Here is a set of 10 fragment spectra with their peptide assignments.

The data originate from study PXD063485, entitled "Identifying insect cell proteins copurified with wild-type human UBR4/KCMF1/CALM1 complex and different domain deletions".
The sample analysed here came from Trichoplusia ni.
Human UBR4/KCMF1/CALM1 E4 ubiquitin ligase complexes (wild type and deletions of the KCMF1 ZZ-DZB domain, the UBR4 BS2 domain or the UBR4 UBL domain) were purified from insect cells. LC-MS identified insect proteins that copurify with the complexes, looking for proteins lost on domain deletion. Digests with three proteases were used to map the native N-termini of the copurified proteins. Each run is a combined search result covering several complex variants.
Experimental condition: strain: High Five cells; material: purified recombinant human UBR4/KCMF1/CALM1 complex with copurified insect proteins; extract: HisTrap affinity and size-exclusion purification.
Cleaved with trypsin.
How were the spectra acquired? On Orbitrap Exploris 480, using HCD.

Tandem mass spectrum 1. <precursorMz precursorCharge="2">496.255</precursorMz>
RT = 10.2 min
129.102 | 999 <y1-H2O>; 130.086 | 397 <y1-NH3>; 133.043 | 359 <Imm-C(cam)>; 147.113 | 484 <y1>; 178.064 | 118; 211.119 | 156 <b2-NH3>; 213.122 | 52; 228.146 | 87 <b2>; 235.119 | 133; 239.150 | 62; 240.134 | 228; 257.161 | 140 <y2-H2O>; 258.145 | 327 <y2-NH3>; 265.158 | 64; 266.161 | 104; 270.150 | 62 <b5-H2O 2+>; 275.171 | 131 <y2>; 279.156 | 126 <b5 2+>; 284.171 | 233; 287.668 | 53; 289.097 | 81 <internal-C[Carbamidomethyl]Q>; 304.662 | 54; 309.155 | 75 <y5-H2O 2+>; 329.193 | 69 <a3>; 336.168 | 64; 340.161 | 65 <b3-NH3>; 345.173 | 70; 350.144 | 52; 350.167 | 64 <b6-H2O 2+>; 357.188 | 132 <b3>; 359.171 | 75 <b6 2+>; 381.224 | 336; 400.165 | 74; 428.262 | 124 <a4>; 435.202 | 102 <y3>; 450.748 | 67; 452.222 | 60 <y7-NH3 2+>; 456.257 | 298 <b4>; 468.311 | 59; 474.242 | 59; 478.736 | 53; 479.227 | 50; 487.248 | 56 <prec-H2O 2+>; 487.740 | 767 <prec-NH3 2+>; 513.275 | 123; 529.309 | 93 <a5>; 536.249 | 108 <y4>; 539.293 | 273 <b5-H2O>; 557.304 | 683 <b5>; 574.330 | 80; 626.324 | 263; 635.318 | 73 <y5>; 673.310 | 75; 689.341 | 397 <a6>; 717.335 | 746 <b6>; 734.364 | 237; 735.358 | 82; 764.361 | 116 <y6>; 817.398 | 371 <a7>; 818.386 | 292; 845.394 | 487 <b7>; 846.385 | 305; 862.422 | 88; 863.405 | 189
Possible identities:
- AREVTC[Carbamidomethyl]QK, probability 99%

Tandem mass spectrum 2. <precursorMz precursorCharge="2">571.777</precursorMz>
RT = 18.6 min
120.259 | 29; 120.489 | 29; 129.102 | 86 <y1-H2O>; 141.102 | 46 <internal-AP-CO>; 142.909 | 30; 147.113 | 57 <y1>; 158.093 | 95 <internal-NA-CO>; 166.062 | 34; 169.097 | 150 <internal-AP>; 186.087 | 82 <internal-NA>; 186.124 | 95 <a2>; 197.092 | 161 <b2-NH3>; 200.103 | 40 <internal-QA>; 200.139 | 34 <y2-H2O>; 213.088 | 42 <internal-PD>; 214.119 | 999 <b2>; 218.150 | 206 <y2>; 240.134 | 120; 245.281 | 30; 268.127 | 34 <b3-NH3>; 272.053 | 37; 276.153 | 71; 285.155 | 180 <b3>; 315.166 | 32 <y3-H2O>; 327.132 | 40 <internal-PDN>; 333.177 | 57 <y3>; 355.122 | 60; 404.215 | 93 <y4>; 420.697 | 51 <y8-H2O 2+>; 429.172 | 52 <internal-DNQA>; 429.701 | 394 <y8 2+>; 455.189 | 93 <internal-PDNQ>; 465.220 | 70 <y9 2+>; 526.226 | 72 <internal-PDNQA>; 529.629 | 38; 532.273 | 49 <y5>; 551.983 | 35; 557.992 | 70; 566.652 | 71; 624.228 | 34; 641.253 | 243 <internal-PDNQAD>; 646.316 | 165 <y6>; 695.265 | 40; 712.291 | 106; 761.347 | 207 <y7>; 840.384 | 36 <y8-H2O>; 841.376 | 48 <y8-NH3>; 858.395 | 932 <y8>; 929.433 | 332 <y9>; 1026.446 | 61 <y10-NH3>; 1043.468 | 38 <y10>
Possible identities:
- VNAPDNQADAK, probability 99%

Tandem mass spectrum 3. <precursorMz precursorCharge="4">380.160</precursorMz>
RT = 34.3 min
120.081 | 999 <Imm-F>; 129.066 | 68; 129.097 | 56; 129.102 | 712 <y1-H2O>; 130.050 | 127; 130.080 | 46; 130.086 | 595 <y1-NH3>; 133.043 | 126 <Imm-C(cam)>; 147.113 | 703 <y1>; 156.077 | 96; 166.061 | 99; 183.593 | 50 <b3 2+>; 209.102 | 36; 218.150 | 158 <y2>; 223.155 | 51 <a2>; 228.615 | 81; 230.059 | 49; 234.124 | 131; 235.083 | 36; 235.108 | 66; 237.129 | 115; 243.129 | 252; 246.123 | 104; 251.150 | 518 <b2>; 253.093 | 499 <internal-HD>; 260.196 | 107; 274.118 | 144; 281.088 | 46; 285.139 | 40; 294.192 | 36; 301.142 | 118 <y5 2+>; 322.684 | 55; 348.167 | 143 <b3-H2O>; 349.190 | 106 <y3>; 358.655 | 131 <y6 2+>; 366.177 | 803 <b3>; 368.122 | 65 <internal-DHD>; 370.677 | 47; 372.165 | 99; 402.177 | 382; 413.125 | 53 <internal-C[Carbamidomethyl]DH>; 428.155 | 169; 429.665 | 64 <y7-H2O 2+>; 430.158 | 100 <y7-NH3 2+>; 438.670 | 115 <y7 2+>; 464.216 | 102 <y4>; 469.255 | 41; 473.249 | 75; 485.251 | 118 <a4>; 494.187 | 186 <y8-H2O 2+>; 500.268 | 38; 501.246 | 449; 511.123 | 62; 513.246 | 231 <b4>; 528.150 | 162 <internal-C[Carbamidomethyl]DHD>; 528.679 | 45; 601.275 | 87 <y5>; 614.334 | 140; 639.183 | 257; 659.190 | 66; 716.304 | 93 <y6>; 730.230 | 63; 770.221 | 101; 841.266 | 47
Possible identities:
- LHDFEC[Carbamidomethyl]DHDMAK, probability 99%

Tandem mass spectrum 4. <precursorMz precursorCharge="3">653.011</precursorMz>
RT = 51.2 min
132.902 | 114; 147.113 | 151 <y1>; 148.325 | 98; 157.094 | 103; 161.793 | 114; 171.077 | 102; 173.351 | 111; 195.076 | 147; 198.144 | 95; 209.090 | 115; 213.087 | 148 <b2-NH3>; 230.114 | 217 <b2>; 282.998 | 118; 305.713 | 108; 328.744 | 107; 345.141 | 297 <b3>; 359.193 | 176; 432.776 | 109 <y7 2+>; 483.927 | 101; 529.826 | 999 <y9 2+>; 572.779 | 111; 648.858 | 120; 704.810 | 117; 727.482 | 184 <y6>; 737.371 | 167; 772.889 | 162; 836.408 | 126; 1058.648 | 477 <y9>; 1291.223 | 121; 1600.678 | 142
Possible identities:
- TQDVENPDPPHPRITIK, probability 90%

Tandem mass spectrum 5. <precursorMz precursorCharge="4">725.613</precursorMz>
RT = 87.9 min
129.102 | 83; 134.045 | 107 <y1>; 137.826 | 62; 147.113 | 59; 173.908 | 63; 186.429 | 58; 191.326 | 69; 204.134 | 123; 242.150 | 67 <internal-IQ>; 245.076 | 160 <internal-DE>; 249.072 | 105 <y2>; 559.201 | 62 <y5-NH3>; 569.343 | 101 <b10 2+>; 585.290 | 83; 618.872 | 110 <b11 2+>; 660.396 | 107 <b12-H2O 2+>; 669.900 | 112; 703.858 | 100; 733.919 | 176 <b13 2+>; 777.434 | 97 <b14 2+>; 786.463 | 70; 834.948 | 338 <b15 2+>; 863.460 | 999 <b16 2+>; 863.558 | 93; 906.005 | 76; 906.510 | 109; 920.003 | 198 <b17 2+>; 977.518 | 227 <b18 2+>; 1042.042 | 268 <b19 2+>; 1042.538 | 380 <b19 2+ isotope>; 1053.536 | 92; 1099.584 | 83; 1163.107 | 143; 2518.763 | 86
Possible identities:
- EGRVILERALVTESDGIDEIQVNNDD, probability 90%

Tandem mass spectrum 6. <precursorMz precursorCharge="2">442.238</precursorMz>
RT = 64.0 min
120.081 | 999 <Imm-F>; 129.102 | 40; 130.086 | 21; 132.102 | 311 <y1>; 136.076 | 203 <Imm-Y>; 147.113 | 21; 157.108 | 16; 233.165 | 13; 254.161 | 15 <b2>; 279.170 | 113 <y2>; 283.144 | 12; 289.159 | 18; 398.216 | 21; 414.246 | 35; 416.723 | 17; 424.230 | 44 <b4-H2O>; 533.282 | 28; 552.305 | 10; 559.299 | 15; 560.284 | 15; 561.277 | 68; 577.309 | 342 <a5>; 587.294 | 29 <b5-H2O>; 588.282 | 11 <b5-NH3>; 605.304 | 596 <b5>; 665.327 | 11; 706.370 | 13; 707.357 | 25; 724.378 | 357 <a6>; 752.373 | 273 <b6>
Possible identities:
- RPSTYFL, probability 95%

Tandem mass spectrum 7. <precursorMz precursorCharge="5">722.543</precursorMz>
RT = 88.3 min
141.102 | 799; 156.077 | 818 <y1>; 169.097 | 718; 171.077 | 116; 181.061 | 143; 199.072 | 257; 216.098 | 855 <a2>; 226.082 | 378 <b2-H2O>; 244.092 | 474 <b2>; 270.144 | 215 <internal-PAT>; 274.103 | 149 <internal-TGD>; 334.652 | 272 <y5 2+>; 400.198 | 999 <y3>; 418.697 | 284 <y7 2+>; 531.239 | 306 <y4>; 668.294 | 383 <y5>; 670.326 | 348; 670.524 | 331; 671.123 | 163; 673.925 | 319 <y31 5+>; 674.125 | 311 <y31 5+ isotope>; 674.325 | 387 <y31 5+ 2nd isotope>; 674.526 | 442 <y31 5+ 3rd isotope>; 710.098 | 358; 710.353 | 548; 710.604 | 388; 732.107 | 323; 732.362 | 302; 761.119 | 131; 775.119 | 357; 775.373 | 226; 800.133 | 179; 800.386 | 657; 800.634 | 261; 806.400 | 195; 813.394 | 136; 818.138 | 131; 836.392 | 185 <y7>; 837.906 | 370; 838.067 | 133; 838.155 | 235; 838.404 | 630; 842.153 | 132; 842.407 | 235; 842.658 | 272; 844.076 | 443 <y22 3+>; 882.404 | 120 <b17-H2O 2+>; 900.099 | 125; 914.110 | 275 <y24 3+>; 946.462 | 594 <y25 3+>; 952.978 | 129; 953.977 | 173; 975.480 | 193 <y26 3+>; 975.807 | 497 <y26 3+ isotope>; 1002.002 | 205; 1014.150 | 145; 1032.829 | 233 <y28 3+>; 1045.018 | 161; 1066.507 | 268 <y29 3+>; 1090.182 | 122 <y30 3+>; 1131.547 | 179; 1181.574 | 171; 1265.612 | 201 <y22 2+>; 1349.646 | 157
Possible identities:
- NEPATGDSPPLC[Carbamidomethyl]RPSTTYTRLAAMANPAHMPFH, probability 90%

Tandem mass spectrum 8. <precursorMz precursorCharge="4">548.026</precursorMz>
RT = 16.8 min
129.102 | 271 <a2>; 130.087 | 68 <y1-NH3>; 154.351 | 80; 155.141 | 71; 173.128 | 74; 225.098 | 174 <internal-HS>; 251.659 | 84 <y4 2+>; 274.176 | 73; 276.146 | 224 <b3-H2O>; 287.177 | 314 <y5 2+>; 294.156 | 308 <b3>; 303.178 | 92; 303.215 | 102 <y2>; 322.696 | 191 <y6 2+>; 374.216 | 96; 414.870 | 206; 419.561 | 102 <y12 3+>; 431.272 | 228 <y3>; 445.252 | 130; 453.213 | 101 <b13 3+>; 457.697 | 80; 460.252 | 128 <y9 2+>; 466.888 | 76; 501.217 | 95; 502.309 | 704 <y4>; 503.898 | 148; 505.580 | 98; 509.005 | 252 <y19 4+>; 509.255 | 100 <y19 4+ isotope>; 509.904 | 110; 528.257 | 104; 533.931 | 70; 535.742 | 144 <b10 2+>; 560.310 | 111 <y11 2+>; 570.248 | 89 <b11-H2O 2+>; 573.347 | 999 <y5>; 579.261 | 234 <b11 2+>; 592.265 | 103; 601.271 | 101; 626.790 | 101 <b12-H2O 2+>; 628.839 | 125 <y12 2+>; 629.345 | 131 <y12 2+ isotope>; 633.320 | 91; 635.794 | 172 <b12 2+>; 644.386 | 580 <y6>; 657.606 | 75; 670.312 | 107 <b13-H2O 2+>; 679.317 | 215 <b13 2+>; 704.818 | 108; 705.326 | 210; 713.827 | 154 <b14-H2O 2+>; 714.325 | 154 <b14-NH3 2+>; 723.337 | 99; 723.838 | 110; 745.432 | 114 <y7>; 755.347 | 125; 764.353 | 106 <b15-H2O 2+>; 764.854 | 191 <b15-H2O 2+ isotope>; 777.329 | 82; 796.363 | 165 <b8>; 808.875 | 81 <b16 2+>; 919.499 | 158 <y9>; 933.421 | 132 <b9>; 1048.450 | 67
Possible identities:
- GVHSNTEAHHSISSTAAAQRK, probability 99%

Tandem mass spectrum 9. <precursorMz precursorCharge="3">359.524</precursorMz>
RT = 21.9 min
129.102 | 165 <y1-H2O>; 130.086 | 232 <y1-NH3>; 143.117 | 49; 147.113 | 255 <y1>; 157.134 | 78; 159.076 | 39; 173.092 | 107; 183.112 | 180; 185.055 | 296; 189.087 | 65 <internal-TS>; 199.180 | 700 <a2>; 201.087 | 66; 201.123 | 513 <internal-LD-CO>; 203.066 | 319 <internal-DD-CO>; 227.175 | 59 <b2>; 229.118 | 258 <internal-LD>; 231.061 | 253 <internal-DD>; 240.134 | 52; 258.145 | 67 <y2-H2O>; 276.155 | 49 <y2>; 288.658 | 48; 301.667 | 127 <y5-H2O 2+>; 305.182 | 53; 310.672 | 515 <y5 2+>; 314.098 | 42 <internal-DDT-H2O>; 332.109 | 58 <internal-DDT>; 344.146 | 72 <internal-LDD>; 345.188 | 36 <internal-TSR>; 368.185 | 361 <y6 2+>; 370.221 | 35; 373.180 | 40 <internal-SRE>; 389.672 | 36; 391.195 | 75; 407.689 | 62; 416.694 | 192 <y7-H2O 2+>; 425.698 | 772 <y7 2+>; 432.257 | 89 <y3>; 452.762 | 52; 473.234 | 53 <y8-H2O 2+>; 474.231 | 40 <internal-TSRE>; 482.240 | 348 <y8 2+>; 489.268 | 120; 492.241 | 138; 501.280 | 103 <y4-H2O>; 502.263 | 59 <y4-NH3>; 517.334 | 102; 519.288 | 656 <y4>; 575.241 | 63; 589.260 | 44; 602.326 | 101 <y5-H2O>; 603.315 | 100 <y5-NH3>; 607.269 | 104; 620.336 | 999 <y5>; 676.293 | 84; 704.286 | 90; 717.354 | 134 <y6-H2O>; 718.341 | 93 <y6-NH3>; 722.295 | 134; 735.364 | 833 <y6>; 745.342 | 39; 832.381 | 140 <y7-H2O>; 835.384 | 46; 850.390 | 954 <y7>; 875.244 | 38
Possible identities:
- LLDDTSREK, probability 99%

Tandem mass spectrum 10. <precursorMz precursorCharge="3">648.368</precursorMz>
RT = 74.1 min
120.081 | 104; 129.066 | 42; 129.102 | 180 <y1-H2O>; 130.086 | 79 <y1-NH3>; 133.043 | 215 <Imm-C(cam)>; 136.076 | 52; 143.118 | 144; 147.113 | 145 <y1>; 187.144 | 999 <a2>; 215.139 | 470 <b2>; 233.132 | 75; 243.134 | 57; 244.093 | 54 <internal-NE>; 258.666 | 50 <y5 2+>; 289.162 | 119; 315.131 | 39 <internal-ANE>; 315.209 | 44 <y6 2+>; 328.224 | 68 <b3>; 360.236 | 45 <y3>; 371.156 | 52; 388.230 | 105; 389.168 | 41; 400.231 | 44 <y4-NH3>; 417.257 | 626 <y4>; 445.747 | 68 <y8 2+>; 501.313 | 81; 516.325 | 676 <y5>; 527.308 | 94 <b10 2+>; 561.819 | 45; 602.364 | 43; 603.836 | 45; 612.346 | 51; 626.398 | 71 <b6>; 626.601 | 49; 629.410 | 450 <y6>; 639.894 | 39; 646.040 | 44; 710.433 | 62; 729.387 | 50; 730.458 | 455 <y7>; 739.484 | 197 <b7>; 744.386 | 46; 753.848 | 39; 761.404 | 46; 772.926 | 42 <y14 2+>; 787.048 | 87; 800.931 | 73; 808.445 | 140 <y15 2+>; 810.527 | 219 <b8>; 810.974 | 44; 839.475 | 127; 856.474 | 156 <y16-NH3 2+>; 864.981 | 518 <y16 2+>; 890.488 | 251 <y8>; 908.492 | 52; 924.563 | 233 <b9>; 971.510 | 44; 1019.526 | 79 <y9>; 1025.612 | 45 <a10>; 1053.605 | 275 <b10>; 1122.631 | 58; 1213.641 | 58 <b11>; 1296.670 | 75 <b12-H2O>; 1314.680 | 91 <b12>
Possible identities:
- TLLARALANEC[Carbamidomethyl]TLVGGRK, probability 99%